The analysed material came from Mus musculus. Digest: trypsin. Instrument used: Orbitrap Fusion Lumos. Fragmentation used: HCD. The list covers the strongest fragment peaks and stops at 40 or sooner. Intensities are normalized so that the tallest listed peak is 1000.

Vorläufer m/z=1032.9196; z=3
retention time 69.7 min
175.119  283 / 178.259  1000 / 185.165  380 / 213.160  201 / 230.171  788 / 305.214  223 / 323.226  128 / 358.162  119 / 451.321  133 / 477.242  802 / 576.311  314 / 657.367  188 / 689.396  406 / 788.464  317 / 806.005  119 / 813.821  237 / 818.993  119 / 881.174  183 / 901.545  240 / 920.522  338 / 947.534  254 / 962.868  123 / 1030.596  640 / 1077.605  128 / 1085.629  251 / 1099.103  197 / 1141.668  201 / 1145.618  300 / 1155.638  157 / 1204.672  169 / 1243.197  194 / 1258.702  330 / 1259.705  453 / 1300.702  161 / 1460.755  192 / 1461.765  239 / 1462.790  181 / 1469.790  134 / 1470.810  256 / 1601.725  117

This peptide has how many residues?
A total of 23 residues.

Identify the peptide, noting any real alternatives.
VLEDSDLK(tmtpro)K(tmtpro)SDIDEIVLVGGSTR, probability 0.99

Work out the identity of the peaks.
477.242 y5 | 1030.596 y10 | 1259.705 y12 isotope | 689.396 y7 | 185.165 a2 | 1258.702 y12 | 788.464 y8 | 576.311 y6 | 1145.618 y11 | 175.119 y1 | 901.545 y9 | 1461.765 y14 isotope | 305.214 cleaved tag | 213.160 b2 | 1460.755 y14 | 1204.672 b8 | 358.162 internal LED | 818.993 b9++

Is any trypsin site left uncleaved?
Number missed: 2, directly after K8 and K9.

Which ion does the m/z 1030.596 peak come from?
m/z 1030.596, ion y10, the last 10 residues (EIVLVGGSTR), charge 1+.

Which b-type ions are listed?
b2, b8 and b9.